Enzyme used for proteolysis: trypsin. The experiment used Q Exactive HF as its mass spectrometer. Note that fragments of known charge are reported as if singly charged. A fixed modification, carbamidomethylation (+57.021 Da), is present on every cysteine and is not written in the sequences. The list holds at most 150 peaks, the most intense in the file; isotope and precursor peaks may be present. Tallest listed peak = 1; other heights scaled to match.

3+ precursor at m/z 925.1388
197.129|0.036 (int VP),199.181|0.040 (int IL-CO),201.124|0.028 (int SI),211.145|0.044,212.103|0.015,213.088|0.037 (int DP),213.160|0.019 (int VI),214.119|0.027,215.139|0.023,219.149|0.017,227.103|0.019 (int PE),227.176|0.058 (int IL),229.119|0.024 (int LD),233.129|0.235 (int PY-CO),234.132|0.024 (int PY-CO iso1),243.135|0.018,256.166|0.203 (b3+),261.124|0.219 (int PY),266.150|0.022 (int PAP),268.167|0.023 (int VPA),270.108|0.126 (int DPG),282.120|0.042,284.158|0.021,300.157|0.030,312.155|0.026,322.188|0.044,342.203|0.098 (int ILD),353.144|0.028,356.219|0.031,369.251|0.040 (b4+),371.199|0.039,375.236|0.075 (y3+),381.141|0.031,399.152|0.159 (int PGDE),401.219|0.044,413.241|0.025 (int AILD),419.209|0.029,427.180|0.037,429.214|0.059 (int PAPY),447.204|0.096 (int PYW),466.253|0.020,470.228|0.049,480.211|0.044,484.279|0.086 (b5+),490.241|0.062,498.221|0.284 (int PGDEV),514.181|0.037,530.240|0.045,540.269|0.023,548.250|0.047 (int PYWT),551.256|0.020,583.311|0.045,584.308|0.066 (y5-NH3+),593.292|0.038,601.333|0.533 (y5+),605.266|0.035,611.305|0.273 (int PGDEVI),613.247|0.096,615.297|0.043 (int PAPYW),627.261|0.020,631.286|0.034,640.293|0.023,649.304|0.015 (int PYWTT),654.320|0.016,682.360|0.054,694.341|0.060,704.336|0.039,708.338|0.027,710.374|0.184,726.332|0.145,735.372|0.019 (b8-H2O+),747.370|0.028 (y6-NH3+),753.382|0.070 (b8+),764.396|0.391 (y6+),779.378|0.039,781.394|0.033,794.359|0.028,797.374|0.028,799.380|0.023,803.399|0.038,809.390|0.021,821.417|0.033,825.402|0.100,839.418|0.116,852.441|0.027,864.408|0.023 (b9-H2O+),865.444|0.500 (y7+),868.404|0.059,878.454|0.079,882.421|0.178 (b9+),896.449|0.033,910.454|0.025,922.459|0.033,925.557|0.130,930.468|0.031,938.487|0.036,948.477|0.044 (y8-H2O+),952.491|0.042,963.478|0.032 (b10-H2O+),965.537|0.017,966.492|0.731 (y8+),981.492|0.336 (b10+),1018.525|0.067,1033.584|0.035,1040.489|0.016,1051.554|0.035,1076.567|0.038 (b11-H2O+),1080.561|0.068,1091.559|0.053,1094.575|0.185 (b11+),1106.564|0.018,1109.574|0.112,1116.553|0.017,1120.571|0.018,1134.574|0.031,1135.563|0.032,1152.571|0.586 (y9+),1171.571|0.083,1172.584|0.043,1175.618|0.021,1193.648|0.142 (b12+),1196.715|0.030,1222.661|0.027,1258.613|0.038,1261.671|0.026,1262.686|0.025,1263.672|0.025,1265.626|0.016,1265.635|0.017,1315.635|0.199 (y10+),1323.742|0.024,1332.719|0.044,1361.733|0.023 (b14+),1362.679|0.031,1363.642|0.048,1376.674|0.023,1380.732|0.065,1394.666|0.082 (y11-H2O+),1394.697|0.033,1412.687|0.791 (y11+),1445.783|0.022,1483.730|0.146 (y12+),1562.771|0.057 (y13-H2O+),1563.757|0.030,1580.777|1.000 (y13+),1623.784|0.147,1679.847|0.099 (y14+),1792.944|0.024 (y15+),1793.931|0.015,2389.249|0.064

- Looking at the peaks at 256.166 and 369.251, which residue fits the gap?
  The step is 113.085; leucine or isoleucine (L/I) has residue mass 113.084 and matches it.

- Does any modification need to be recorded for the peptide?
  The answer is no.

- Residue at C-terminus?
  R, arginine.

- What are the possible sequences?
  AAILDPGDEVIVPAPYWTTYPESIR
Certainty: firm, 99%

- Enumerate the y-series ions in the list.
  y3, y5, y6, y7, y8, y9, y10, y11, y12, y13, y14 and y15.

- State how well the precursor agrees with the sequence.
  The error is -2.3 ppm relative to the theoretical m/z of 925.1410.

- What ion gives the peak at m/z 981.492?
  Identity of m/z 981.492: b10+ - the first 10 residues (AAILDPGDEV), charge 1+.

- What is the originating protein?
  Aminotransferase (SRIMR7_22210, A0ABY3Z8T3), residues 124 to 148.